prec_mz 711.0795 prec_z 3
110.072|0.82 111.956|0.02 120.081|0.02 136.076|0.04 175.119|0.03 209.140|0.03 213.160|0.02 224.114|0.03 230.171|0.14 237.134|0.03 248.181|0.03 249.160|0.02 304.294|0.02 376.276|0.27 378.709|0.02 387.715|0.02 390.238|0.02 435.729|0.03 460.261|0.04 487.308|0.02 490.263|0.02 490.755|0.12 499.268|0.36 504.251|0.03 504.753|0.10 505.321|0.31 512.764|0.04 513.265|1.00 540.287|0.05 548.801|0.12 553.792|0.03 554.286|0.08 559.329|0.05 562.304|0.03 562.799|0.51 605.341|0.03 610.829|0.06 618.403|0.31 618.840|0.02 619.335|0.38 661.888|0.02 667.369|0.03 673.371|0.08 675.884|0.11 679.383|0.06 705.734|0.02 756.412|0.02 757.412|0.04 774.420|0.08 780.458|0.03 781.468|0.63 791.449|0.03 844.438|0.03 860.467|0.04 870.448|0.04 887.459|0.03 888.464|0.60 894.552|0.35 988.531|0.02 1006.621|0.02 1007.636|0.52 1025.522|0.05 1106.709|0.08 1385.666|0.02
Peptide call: (+229.16)-TEVNTNHVLIYIEK(+229.16) [almost certain, 99%]
Modified residues: a TMT 6/10/11-plex tag on the N-terminus and a TMT 6/10/11-plex tag on K14 | Mass error: +3.6 ppm | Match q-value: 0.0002 | Order not fixed by the main ion series: T1-E2
Fragment matches: y1 376.276; y2 505.321; y3 618.403; y4 781.468; y5 894.552; y6 1007.636; y7 1106.709; b2 460.261; b3 559.329; b4 673.371; b5 774.420; b6 888.464; b7 1025.522; b7²⁺ 513.265; b8²⁺ 562.799; b10²⁺ 675.884; b11²⁺ 757.412; y2-H2O 487.308; b5-H2O 756.412; b6-H2O 870.448; b7-NH3²⁺ 504.753; b8-H2O²⁺ 553.792; b8-NH3²⁺ 554.286; b9-NH3²⁺ 610.829; b10-NH3²⁺ 667.369; a6 860.467; internal HV-CO 209.140; internal VL 213.160; internal HV 237.134; internal LIY 390.238; immonium H 110.072; immonium Y 136.076; intact tag 230.171

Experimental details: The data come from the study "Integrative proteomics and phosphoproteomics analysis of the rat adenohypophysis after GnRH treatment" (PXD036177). The sample originates from Rattus norvegicus. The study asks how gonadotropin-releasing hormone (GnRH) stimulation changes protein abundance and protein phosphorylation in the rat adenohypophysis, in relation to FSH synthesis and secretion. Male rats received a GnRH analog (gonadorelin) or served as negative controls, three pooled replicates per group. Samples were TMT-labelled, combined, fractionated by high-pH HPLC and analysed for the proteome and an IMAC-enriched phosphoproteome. Sample details: material: adenohypophysis; multiplexed conditions: negative control and GnRH (gonadorelin) treated. The proteins had been digested by trypsin. Peptides were fragmented with HCD and the spectra were recorded on Q Exactive HF.